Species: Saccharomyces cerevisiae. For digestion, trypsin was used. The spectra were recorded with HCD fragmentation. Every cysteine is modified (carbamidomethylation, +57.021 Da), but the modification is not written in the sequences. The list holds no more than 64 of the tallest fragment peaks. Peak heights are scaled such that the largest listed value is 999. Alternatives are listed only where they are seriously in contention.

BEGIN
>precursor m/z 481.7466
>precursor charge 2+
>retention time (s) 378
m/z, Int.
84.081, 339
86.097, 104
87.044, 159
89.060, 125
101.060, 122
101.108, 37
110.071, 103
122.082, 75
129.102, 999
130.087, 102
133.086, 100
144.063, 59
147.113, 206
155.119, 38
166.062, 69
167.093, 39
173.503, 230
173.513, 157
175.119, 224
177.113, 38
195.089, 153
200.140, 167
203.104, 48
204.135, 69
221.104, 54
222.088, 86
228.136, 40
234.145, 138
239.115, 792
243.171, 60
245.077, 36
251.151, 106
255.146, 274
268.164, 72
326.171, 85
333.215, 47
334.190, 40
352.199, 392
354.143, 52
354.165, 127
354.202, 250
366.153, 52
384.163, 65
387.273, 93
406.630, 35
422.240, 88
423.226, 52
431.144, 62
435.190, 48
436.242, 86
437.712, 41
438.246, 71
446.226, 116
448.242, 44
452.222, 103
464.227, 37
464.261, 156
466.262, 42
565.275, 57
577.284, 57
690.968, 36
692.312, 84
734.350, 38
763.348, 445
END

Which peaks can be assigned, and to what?
147.113 y1+ +K; 234.145 y2+ +S; 333.215 y3+ +V; 448.242 y4+ +D; 577.284 y5+ +E; 692.312 y6+ +D; 763.348 y7+ +A; 446.226 y8++ +K; 200.140 b2+ +AK; 129.102 y1-H2O+; 130.087 y1-NH3+; 437.712 y8-NH3++; 84.081 immonium K-NH3; 101.108 immonium K

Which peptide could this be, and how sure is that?
AKADEDVSK
Chance of being right: 99%
Not ruled out: nothing close

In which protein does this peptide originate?
tRNA-aminoacylation cofactor ARC1 (ARC1, P46672), residues 146 to 154.

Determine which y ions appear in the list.
y1, y2, y3, y4, y5, y6, y7 and y8.